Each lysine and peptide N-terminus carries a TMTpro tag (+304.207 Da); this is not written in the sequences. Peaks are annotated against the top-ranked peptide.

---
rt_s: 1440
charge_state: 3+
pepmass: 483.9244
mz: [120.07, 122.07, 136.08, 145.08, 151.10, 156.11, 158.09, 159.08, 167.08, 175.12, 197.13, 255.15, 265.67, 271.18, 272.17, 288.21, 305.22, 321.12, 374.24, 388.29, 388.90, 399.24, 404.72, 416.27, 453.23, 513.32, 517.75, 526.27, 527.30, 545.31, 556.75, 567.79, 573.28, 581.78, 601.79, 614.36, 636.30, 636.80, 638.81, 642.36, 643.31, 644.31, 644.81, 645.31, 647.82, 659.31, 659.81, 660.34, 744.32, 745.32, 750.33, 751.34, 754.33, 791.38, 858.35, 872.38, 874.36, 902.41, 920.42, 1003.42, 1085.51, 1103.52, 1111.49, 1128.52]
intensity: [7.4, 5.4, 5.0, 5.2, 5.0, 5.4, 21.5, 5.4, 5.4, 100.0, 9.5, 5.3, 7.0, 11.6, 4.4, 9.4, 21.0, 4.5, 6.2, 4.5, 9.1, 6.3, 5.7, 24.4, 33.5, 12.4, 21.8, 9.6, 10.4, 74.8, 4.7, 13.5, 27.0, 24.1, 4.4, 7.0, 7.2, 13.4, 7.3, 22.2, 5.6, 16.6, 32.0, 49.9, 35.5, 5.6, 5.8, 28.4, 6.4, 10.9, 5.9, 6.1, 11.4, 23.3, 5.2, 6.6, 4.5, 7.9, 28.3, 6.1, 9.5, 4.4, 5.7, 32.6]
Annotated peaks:
175.12: y1
288.21: y2
416.27: y3
545.31: y4
453.23: b5++
517.75: b6++
581.78: b7++
158.09: y1-NH3
271.18: y2-NH3
399.24: y3-NH3
527.30: y4-H2O
305.22: tag ion
Candidate sequences:
1. HSM[Oxidation]QTEQIR	fairly confident, 95%
Modified residues: oxidation on M3; Error: +10.1 ppm; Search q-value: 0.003; Organism: Mus musculus; Measured neutral mass: 1448.751 Da; Order not fixed by the main ion series: H1-T5

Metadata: The material is from Mus musculus. Sample details: run type: fraction series; material: neocortex; fraction: basic pH fraction 30. enzyme=trypsin. Precursors were fragmented using HCD; instrument: Orbitrap Exploris 480.